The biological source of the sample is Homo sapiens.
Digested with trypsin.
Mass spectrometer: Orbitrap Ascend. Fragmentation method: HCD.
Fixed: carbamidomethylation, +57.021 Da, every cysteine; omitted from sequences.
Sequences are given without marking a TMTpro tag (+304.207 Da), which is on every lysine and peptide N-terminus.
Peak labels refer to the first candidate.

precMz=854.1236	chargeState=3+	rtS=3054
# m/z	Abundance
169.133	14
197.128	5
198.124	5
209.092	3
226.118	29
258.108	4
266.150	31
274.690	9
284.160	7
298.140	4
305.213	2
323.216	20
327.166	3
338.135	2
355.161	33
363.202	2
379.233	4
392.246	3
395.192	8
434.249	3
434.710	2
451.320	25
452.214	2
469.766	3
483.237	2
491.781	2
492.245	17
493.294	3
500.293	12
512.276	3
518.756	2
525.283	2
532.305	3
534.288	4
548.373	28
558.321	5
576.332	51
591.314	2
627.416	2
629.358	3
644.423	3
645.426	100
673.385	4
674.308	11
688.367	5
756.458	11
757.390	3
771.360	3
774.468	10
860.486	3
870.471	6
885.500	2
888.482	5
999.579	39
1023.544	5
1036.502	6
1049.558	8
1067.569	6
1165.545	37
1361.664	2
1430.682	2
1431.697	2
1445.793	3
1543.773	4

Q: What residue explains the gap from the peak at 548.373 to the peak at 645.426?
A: The match is proline (P): gap 97.053, residue mass 97.053.

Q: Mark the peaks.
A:
451.320: y1
548.373: y2
274.690: y2²⁺
645.426: y3
323.216: y3²⁺
774.468: y4
999.579: y6
500.293: y6²⁺
392.246: b1
493.294: b2
674.308: b3
771.360: b4
1036.502: b7
1165.545: b8
1361.664: b10
627.416: y3-H2O
756.458: y4-H2O
885.500: y5-NH3
491.781: y6-NH3²⁺
576.332: b3-H3PO4
673.385: b4-H3PO4
1067.569: b8-H3PO4
1430.682: b11-H2O
1543.773: b12-H2O
169.133: PV-CO internal
197.128: PV internal
198.124: PQ-CO internal
226.118: PQ internal
258.108: QE internal
266.150: PPA internal
284.160: PVS internal
298.140: PAE internal
355.161: PQE internal
363.202: PPPA internal
395.192: PPAE internal
452.214: PQEP internal
492.245: PPPAE internal
591.314: PPAEPV internal
305.213: whole tag
1431.697: b11-H2O 13C

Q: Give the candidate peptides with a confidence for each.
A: STT(ph)PPPAEPVSLPQEPPK (prob. 98%)

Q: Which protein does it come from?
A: Ras GTPase-activating protein-binding protein 2 (G3BP2, Q9UN86), residues 225 to 242.